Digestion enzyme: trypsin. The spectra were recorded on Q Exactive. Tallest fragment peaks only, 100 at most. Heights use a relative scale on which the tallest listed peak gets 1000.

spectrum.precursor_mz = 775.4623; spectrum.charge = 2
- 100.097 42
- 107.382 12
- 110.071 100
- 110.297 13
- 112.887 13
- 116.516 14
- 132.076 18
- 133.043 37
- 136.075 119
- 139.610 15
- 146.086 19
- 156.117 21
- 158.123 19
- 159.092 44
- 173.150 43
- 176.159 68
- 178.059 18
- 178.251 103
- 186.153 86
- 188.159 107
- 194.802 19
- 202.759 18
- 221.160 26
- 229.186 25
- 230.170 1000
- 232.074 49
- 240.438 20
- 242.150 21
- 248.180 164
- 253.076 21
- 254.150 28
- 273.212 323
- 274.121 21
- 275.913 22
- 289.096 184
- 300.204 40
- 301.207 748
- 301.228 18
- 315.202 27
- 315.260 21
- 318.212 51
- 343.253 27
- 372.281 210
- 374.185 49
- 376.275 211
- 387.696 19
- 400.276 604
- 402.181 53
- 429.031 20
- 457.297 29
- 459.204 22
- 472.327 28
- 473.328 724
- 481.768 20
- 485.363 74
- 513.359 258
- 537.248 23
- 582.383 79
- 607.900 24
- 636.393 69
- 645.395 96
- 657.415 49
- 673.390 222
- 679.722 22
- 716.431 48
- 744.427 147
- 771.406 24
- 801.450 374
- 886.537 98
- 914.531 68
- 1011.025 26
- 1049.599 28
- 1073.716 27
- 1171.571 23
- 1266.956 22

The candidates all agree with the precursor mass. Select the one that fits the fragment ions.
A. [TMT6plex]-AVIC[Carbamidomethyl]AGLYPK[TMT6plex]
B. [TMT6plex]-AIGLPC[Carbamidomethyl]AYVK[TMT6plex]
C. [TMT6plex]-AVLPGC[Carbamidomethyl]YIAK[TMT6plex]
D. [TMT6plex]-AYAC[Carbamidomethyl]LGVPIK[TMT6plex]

Choice A, [TMT6plex]-AVIC[Carbamidomethyl]AGLYPK[TMT6plex].

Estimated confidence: 0.99
Fragment matches: 133.043 [immonium C(cam)], 136.075 [immonium Y], 230.170 [whole tag], 232.074 [int C[Carbamidomethyl]A], 242.150 [int AGL], 273.212 [a1], 274.121 [int IC[Carbamidomethyl]], 289.096 [int C[Carbamidomethyl]AG], 301.207 [b1], 372.281 [a2], 376.275 [y1], 400.276 [b2], 402.181 [int IC[Carbamidomethyl]AG], 473.328 [y2], 485.363 [a3], 513.359 [b3], 636.393 [y3], 645.395 [a4], 673.390 [b4], 716.431 [a5], 744.427 [b5], 801.450 [b6], 886.537 [a7], 914.531 [b7]